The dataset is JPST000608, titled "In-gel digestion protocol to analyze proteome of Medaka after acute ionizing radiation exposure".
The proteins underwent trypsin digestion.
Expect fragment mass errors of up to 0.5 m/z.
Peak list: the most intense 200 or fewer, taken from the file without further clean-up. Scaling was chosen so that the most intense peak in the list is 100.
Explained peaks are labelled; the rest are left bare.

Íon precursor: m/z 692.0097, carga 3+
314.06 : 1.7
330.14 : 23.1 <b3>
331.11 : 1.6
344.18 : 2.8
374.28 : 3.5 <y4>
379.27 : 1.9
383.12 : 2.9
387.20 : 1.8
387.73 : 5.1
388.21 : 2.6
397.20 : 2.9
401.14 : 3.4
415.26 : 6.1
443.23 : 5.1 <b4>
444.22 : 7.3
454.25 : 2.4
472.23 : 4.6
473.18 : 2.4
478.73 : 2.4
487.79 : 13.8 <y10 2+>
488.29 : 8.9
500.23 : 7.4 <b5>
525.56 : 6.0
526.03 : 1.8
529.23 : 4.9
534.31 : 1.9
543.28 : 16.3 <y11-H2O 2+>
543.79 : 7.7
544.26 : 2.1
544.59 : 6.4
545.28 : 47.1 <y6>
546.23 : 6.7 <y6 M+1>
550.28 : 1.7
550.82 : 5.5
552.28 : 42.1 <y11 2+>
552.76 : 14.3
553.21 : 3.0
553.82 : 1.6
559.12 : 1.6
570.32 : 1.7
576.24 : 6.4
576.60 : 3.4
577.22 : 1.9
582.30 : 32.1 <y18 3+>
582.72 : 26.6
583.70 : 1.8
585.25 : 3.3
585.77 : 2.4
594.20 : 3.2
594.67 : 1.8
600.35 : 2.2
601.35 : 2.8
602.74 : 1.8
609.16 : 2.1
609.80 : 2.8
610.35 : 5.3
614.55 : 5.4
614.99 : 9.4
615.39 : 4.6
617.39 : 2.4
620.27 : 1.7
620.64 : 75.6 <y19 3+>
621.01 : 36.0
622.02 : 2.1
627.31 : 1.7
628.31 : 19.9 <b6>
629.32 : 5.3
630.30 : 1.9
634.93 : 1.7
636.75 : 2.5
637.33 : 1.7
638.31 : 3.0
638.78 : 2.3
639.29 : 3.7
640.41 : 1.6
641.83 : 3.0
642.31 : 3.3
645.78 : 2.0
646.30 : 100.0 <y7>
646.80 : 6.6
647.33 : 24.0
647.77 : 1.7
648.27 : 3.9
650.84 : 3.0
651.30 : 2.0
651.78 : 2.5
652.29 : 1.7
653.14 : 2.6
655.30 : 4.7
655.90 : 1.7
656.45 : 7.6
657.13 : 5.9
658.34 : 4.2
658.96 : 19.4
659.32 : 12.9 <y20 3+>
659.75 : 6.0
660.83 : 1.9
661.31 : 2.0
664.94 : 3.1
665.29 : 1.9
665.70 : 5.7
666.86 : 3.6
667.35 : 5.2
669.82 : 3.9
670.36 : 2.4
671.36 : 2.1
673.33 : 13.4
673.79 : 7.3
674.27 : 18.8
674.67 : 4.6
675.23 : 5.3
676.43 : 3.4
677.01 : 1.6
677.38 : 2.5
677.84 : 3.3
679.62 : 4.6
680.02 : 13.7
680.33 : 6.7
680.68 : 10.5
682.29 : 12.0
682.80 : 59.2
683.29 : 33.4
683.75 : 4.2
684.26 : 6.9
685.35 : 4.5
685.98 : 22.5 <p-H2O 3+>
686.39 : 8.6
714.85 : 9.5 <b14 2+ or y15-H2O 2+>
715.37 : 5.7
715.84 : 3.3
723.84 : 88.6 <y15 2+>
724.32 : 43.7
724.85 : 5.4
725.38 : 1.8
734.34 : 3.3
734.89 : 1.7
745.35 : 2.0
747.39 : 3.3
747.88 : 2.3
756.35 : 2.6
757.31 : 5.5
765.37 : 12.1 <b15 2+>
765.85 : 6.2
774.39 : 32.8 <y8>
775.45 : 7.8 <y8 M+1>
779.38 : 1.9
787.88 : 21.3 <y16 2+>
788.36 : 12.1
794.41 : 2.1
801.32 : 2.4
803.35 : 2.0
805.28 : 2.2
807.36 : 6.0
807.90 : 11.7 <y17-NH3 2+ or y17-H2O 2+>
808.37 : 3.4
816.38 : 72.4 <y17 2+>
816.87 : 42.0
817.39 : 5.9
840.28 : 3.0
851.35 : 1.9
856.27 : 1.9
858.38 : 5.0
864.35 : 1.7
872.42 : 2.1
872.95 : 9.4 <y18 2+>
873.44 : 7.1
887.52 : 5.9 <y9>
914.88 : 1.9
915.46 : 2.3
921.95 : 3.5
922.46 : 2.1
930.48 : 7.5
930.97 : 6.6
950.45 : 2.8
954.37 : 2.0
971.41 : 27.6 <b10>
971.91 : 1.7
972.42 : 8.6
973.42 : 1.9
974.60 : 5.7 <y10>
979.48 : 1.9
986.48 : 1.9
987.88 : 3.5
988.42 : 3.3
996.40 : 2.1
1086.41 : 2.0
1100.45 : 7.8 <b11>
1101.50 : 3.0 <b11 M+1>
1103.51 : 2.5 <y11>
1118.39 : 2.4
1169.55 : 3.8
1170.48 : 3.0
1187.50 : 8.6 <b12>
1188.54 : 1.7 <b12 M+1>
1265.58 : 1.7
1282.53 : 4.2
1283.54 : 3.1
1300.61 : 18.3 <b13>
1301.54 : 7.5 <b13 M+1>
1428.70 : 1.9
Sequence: VDDLGKGGNDESLKTGNAGAR
Assignment confidence: 0.99
Modified residues: none
Chemical formula: C83H140N28O34
Calculated mass: 2073.0087 Da
Matched intensity: 46%
Cleavages seen: 13 of 20
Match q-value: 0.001
Residues the ladder does not order: G7-D10, G16-N17, A18-R21